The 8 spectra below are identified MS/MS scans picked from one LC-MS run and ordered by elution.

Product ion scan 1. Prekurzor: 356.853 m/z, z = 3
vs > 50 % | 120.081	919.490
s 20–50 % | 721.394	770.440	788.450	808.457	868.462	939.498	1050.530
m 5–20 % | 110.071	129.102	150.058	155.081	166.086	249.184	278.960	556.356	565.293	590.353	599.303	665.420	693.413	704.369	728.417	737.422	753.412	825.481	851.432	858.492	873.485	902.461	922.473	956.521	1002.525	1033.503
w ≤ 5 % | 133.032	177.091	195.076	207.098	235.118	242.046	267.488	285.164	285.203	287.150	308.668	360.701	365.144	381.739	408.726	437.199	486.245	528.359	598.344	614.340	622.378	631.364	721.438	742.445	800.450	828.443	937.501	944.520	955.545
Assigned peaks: 150.058 [y1], 437.199 [y3], 565.293 [y4], 721.394 [y5], 868.462 [y6], 939.498 [y7], 788.450 [b6], 919.490 [b7], 704.369 [y5-17], 851.432 [y6-17], 922.473 [y7-17], 486.245 [b4-18], 614.340 [b5-18], 770.440 [b6-18], 902.461 [b7-17], 285.203 [int(RK)], 120.081 [Imm-F]
Sequence: EAFRKRMM
Posterior probability: 99%

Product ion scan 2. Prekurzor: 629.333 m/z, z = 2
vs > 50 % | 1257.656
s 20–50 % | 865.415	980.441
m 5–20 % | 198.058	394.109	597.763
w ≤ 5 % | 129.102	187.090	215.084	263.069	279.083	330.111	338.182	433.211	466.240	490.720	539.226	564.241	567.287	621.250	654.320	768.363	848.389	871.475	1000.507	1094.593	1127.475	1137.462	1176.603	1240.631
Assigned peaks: 871.475 [y6], 1000.507 [y7], 1257.656 [precursor]
Sequence: KEERRITYY
Posterior probability: 90%
Another precursor seems to contribute: MM[Oxidation]DPNSTQRY [z=2] - 279.083 [b2], 338.182 [y2], 394.109 [b3], 466.240 [y3], 567.287 [y4], 654.320 [y5], 768.363 [y6], 865.415 [y7], 980.441 [y8], 1127.475 [y9]

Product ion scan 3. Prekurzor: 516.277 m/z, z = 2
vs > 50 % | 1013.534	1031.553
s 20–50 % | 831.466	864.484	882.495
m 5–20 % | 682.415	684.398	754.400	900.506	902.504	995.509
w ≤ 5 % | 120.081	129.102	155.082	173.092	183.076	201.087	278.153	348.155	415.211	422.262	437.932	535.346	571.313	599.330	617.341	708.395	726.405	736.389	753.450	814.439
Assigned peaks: 278.153 [y2], 415.211 [y3], 571.313 [y4], 684.398 [y5], 831.466 [y6], 902.504 [y7], 201.087 [b2], 348.155 [b3], 617.341 [b5], 754.400 [b6], 882.495 [b7], 814.439 [y6-17], 183.076 [b2-18], 599.330 [b5-18], 736.389 [b6-18], 864.484 [b7-18], 173.092 [a2], 726.405 [a6], 422.262 [int(RHK)], 535.346 [int(LRHK)], 120.081 [Imm-F]
Sequence: EAFLRHKM
Posterior probability: 99%

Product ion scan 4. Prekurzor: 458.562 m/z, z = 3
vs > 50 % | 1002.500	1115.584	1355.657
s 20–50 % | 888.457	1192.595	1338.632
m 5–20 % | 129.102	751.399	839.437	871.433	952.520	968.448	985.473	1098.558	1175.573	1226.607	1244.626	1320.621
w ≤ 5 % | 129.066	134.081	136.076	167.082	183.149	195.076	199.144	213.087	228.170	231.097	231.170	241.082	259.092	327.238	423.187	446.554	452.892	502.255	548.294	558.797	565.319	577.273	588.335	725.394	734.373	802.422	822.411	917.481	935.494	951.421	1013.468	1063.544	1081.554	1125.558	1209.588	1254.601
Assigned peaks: 565.319 [y4], 751.399 [y5], 888.457 [y6], 1002.500 [y7], 1115.584 [y8], 1244.626 [y9], 259.092 [b2], 1192.595 [b9], 548.294 [y4-17], 734.373 [y5-17], 871.433 [y6-17], 985.473 [y7-17], 1098.558 [y8-17], 1226.607 [y9-18], 241.082 [b2-18], 1175.573 [b9-17], 231.097 [a2], 136.076 [Imm-Y]
Sequence: EELNHWARRY
Posterior probability: 99%

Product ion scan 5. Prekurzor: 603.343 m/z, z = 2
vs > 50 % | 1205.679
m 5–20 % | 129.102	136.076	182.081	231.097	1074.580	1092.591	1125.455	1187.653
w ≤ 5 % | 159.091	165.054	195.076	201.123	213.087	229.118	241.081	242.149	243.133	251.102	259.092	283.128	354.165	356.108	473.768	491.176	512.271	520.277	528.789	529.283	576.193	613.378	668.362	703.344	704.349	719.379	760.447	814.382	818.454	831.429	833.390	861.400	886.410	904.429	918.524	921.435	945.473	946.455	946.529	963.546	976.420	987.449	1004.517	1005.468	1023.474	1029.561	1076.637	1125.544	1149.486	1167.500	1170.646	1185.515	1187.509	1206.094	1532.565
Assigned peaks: 1076.637 [y8], 613.378 [b5], 760.447 [b6], 946.529 [b7], 473.768 [b7^2], 1074.580 [b8], 242.149 [y2-18], 243.133 [y2-17], 528.789 [b8-18^2], 529.283 [b8-17^2], 1205.679 [precursor], 159.091 [Imm-W]
Sequence: EARKKFWQI
Posterior probability: 90%

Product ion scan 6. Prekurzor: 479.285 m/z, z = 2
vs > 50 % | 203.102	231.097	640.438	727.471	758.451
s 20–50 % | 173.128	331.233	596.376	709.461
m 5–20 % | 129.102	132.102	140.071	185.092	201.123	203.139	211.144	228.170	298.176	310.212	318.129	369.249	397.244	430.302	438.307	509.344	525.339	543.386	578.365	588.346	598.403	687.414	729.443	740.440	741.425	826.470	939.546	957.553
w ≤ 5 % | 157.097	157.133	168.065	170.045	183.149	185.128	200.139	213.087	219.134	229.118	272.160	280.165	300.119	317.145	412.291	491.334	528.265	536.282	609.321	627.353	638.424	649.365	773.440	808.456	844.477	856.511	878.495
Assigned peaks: 132.102 [y1], 203.139 [y2], 331.233 [y3], 430.302 [y4], 543.386 [y5], 640.438 [y6], 727.471 [y7], 856.511 [y8], 231.097 [b2], 318.129 [b3], 528.265 [b5], 826.470 [b8], 185.128 [y2-18], 412.291 [y4-18], 709.461 [y7-18], 213.087 [b2-18], 300.119 [b3-18], 609.321 [b6-18], 808.456 [b8-18], 203.102 [a2], 957.553 [precursor], 157.097 [int(SP-28)], 183.149 [int(PL-28)], 185.092 [int(SP)], 200.139 [int(KA)], 211.144 [int(PL)], 228.170 [int(VK)], 280.165 [int(SPL-18)], 298.176 [int(SPL)], 310.212 [int(PLV)], 397.244 [int(SPLV)], 438.307 [int(PLVK)], 509.344 [int(PLVKA)]
Sequence: TESPLVKAI
Posterior probability: 99%

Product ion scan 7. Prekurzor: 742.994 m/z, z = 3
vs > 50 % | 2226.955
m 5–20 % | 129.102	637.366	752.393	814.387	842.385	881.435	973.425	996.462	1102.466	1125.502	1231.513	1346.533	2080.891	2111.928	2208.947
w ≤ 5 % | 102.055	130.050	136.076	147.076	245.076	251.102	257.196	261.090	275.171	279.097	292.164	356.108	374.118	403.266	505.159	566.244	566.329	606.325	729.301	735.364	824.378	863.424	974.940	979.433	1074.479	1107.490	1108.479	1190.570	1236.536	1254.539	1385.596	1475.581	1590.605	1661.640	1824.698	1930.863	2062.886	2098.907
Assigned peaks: 147.076 [y1], 275.171 [y2], 403.266 [y3], 566.329 [y4], 637.366 [y5], 752.393 [y6], 881.435 [y7], 996.462 [y8], 1125.502 [y9], 1254.539 [y10], 1385.596 [y11], 974.940 [y15^2], 2111.928 [y16], 279.097 [b2], 566.244 [b4], 729.301 [b5], 842.385 [b6], 973.425 [b7], 1102.466 [b8], 1231.513 [b9], 1346.533 [b10], 1475.581 [b11], 1590.605 [b12], 1661.640 [b13], 1824.698 [b14], 2080.891 [b16], 130.050 [y1-17], 735.364 [y6-17], 863.424 [y7-18], 979.433 [y8-17], 1107.490 [y9-18], 1108.479 [y9-17], 1236.536 [y10-18], 1930.863 [y15-18], 824.378 [b6-18], 2062.886 [b16-18], 251.102 [a2], 814.387 [a6], 1074.479 [a8], 2226.955 [precursor], 245.076 [int(ED)], 257.196 [int(KK)], 261.090 [int(ME)], 292.164 [int(YK)], 356.108 [int(EED-18)], 374.118 [int(EED)], 505.159 [int(MEED)], 102.055 [Imm-E], 136.076 [Imm-Y]
Sequence: DYMRYLMEEDEDAYKKQ
Posterior probability: 99%

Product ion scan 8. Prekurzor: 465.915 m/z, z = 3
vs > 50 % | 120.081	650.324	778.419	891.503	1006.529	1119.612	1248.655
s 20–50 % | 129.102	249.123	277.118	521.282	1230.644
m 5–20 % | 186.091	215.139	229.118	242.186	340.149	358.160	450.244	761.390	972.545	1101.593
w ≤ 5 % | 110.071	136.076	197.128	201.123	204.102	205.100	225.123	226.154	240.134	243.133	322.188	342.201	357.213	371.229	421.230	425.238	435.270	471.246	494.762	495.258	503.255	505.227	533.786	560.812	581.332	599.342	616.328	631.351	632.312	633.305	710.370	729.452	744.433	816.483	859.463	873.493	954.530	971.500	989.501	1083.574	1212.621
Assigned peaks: 322.188 [y2], 450.244 [y3], 521.282 [y4], 650.324 [y5], 778.419 [y6], 891.503 [y7], 1006.529 [y8], 1119.612 [y9], 1248.655 [y10], 277.118 [b2], 505.227 [b4], 1230.644 [b10], 632.312 [y5-18], 761.390 [y6-17], 873.493 [y7-18], 989.501 [y8-17], 494.762 [y8-18^2], 495.258 [y8-17^2], 1101.593 [y9-18], 249.123 [a2], 201.123 [int(ID-28)], 215.139 [int(EI-28)], 225.123 [int(EI-18)], 229.118 [int(ID)], 242.186 [int(LK)], 243.133 [int(EI)], 340.149 [int(EID-18)], 342.201 [int(IDL)], 357.213 [int(DLK)], 358.160 [int(EID)], 371.229 [int(LKE)], 471.246 [int(EIDL)], 120.081 [Imm-F]
Sequence: FEIDLKEAQRF
Posterior probability: 99%

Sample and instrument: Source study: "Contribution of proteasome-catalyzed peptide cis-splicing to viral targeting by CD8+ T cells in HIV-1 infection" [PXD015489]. The sample is from Homo sapiens. Experimental condition: strain: C8166; material: T cell line cells; treatment: uninfected; extract: HLA class I-bound peptides (W6/32 immunoprecipitation). The peptides were not produced by a protease digestion step. These spectra were measured on Orbitrap Fusion Lumos.